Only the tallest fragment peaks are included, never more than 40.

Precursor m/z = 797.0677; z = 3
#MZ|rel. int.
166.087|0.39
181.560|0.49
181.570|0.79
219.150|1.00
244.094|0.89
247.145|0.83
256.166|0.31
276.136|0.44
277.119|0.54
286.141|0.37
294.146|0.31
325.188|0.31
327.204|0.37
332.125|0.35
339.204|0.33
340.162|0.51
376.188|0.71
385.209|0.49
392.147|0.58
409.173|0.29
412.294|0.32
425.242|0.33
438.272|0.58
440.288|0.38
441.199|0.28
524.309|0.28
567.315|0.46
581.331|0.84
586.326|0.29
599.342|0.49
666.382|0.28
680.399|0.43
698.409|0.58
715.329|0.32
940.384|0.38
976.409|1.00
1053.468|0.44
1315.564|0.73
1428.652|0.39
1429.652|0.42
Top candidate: FVEPIDDC[+57.0215]PAGNIIGLVGIDQF, 90%
Mods: carbamidomethylation on C8; Monoisotopic mass: 2388.1671 Da; Precursor mass error: +5.9 ppm; Matched intensity: 51%; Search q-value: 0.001; Source protein: Elongation factor 2 (EFT1, P32324); Organism: Saccharomyces cerevisiae; Termini: one end was not made by the enzyme
What each peak is: {"166.087": "y1", "219.150": "a2", "247.145": "b2", "276.136": "y2-H2O", "277.119": "y2-NH3", "286.141": "int GID", "294.146": "y2", "327.204": "int GLVG", "340.162": "int PAGN", "376.188": "b3", "385.209": "int VGID", "392.147": "y3-NH3", "409.173": "y3", "441.199": "int PIDD", "586.326": "b5", "976.409": "b8", "1315.564": "b12", "1428.652": "b13", "1429.652": "b13 isotope"}

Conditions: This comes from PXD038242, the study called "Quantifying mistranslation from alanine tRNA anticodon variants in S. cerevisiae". Taxon: Saccharomyces cerevisiae. Digestion protease: trypsin. Instrument used: Orbitrap Eclipse. Fragmentation used: HCD.